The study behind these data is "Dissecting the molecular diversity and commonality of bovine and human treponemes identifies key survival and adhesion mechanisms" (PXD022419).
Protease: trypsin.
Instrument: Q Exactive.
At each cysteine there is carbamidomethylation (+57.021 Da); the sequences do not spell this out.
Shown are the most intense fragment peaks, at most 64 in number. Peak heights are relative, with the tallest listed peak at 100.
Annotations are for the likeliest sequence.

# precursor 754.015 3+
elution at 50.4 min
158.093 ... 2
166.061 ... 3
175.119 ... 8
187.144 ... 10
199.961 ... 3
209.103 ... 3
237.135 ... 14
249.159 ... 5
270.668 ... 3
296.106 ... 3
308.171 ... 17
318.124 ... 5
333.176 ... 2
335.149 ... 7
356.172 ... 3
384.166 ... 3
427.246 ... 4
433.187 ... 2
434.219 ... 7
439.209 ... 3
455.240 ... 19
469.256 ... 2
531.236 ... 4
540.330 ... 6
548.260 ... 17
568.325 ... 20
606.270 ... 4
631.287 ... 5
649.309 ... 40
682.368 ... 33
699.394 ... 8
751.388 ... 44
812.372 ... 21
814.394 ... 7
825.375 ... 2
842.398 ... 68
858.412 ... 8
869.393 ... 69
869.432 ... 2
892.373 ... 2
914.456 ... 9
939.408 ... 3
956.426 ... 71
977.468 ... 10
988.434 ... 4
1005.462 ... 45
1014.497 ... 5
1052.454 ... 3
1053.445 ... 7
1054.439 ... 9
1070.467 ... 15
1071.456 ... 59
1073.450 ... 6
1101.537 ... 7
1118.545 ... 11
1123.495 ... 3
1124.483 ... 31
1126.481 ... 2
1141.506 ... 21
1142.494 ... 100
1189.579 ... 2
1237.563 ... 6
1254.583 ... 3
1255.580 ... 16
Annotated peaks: y1 +R = 175.119, y2 +C = 335.149, y3 +V = 434.219, y4 +N = 548.260, y5 +T = 649.309, y6 +Y = 812.372, y7 +G = 869.393, y8 +S = 956.426, y9 +N[Deamidated] = 1071.456, y10 +A = 1142.494, y11 +I = 1255.580, b2 +VH = 237.135, b3 +A = 308.171, b4 +F = 455.240, b5 +I = 568.325, b6 +N = 682.368, b7 +C = 842.398, b8 +Y = 1005.462, b9 +I = 1118.545, b10 +A = 1189.579, y1-NH3 = 158.093, y2-NH3 = 318.124, y4-NH3 = 531.236, y8-NH3 = 939.408, y9-H2O = 1053.445, y10-H2O = 1124.483, y11-H2O = 1237.563, b6-NH3 2+ = 333.176, b7-NH3 = 825.375, b8-NH3 = 988.434, a4 = 427.246, a5 = 540.330, a8 = 977.468, internal HA = 209.103, internal HAF = 356.172, internal HAFI = 469.256
Candidate peptides:
#1 VHAFINCYIAN[Deamidated]SGYTNVCR (prob. 70%)
#2 VHAFINCYIANSGYTNVCR with an M+1 precursor (prob. 30%)
Neutral mass: 2259.023 Da